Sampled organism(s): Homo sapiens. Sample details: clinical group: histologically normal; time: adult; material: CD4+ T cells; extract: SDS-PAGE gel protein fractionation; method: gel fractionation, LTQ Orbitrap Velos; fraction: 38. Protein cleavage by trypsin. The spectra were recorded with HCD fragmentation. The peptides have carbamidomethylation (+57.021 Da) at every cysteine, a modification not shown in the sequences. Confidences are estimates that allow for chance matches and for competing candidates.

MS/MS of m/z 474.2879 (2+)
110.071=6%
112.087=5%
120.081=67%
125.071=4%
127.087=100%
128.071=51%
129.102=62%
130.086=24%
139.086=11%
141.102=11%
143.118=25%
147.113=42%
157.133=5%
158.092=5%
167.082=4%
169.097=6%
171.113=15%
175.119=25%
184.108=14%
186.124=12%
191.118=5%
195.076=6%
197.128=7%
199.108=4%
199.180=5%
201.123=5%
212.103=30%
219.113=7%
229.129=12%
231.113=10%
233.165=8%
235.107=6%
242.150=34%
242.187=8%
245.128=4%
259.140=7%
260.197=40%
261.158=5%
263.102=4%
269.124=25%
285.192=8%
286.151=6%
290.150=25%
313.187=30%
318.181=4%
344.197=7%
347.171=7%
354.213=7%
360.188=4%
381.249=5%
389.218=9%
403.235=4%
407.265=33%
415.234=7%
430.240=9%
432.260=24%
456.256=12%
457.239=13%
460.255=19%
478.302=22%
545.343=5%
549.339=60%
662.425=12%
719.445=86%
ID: (+43.01)-GKGLAAFLK, 99%
Calculated mass: 946.5600 Da
Precursor mass error: +1.3 ppm
Share of listed intensity explained: 61%
Backbone bonds with an ion: 7 of 8
Protein: Splicing factor 3B subunit 1 (SF3B1, O75533)
Position in protein: 740-748
Protein's organism: Homo sapiens
Measured neutral mass: 946.561 Da
Assigned peaks:
110.071=6% n/a
112.087=5% n/a
120.081=67% immonium F
125.071=4% n/a
127.087=100% n/a
128.071=51% n/a
129.102=62% y1-H2O
130.086=24% y1-NH3
139.086=11% n/a
141.102=11% n/a
143.118=25% internal-GL-CO
147.113=42% y1
157.133=5% n/a
158.092=5% n/a
167.082=4% n/a
169.097=6% n/a
171.113=15% internal-GL
175.119=25% n/a
184.108=14% n/a
186.124=12% internal-KG
191.118=5% b4-H2O(2+)
195.076=6% n/a
197.128=7% n/a
199.108=4% n/a
199.180=5% n/a
201.123=5% n/a
212.103=30% b2-NH3
219.113=7% internal-AF
229.129=12% b2
231.113=10% n/a
233.165=8% internal-FL-CO
235.107=6% n/a
242.150=34% internal-GLA
242.187=8% y2-H2O
245.128=4% n/a
259.140=7% n/a
260.197=40% y2
261.158=5% internal-FL
263.102=4% n/a
269.124=25% b3-NH3
285.192=8% n/a
286.151=6% b3
290.150=25% internal-AAF
313.187=30% internal-GLAA
318.181=4% n/a
344.197=7% n/a
347.171=7% n/a
354.213=7% n/a
360.188=4% n/a
381.249=5% n/a
389.218=9% n/a
403.235=4% internal-LAAF
407.265=33% y3
415.234=7% n/a
430.240=9% n/a
432.260=24% n/a
456.256=12% n/a
457.239=13% n/a
460.255=19% n/a
478.302=22% y4
545.343=5% n/a
549.339=60% y5
662.425=12% y6
719.445=86% y7